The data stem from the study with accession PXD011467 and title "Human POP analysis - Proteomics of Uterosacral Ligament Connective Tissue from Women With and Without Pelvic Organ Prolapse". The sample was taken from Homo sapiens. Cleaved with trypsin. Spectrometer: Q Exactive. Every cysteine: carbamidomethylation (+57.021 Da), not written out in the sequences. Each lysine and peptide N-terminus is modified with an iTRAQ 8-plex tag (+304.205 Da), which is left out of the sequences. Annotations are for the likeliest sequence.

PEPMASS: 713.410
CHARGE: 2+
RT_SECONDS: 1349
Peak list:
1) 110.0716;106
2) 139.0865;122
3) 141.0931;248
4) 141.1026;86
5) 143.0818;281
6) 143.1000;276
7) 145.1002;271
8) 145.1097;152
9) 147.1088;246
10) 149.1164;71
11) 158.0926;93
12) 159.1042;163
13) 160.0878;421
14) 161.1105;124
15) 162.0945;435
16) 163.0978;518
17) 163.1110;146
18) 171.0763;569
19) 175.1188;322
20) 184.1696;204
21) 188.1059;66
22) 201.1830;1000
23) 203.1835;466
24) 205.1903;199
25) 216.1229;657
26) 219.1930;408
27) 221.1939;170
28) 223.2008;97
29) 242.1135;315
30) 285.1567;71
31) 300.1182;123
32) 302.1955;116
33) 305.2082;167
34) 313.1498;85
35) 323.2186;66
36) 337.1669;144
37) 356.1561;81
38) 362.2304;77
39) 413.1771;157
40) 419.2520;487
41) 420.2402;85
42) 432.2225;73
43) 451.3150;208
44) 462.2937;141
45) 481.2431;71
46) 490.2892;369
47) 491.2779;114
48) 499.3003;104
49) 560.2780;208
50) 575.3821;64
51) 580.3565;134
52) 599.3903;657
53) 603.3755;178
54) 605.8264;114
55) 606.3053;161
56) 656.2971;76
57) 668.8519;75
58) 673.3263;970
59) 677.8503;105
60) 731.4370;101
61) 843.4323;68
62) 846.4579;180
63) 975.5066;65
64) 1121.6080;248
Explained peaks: y1 +K = 451.32 | y2 +E = 580.36 | b1 +N = 419.25 | b2 +A = 490.29 | b3 +L = 603.38 | b4 +Q = 731.44 | b5 +D = 846.46 | b6 +E = 975.51 | a2 = 462.29 | a3 = 575.38 | cleaved tag = 305.21
Candidate: NALQDEK (90%)
Modified residues: only the fixed ones; Elemental formula: C47[13C]14H104N16[15N]2O20; Matched intensity: 15%; Cleavages seen: 6 of 6; Source protein: Myosin-11 (MYH11, P35749); Measured neutral mass: 1424.805 Da; Stretches of unproven order: none